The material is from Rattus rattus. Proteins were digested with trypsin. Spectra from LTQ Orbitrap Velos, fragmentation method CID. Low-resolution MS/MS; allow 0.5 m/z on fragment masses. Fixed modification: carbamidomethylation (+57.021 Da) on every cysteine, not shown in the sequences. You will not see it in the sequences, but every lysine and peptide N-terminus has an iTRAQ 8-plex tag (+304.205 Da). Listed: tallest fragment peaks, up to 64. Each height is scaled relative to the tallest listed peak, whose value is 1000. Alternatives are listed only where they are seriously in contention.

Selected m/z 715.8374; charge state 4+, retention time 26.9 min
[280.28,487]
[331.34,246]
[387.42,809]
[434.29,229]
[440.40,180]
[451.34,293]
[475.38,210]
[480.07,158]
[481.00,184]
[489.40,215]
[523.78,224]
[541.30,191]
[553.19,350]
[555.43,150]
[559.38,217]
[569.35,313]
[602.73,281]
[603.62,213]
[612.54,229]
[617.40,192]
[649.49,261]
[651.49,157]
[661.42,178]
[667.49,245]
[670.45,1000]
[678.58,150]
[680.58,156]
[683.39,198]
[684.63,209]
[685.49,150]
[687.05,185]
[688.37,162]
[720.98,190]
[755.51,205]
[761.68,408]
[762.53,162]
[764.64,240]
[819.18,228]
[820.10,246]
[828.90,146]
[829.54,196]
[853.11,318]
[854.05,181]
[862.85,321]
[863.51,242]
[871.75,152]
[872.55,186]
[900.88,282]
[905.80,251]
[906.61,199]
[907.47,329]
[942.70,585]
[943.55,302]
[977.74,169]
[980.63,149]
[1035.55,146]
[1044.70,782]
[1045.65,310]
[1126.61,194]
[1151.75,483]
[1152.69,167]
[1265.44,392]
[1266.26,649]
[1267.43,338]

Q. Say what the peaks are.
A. 280.28 y4^2+ | 331.34 y2 | 489.40 b6^2+ | 541.30 y4-H2O | 559.38 y4 | 569.35 b7^2+ | 602.73 y11^2+ | 649.49 a3 | 667.49 y12^2+ | 670.45 b9^2+ | 720.98 b10^2+ | 755.51 b11-H2O^2+ or y6-H2O | 761.68 y14^2+ | 764.64 b11^2+ | 819.18 y15^2+ | 820.10 b12-H2O^2+ | 828.90 b12^2+ | 862.85 y16^2+ | 863.51 b13-H2O^2+ | 872.55 b13^2+ | 942.70 y17^2+ | 1035.55 y19^2+ or b17-H2O^2+ | 1044.70 b17^2+ | 1151.75 b19^2+ | 1265.44 b21^2+

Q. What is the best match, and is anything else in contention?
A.
* SRENSVCSDTSESSAADVDIDRR: 0.99